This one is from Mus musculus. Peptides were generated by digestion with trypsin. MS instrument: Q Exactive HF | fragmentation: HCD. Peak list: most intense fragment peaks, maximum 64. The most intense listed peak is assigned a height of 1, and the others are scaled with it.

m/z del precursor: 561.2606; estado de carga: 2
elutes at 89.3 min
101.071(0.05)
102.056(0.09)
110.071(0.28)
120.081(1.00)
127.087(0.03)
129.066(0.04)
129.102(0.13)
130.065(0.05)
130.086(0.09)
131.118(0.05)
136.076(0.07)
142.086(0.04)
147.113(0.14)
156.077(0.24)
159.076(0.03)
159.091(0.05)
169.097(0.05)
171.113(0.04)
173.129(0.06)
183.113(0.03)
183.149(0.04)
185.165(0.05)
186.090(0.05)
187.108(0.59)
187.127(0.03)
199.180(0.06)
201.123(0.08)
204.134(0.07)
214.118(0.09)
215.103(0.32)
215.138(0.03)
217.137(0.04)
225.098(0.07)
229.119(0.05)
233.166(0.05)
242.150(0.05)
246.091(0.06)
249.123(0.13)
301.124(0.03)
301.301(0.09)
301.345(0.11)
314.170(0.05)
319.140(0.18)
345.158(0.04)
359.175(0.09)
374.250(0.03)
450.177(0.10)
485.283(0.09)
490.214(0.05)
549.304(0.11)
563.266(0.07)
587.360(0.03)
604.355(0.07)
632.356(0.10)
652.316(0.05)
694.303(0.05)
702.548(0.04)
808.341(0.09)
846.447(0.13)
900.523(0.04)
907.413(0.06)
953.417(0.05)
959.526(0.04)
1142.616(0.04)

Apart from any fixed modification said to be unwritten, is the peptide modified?
No, nothing to report.

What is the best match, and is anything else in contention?
DVVNMLMYH (0.99)

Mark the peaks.
110.071 is H immonium | 136.076 is Y immonium | 156.077 is y1 | 187.108 is a2 | 215.103 is b2 | 314.170 is b3 | 319.140 is y2 | 345.158 is int. VNM | 359.175 is int. NML | 450.177 is y3 | 490.214 is int. NMLM | 563.266 is y4 | 694.303 is y5 | 808.341 is y6 | 907.413 is y7

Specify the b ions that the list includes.
b2 and b3.

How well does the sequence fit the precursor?
The calculated m/z comes out at 561.2595, for an error of +1.9 ppm.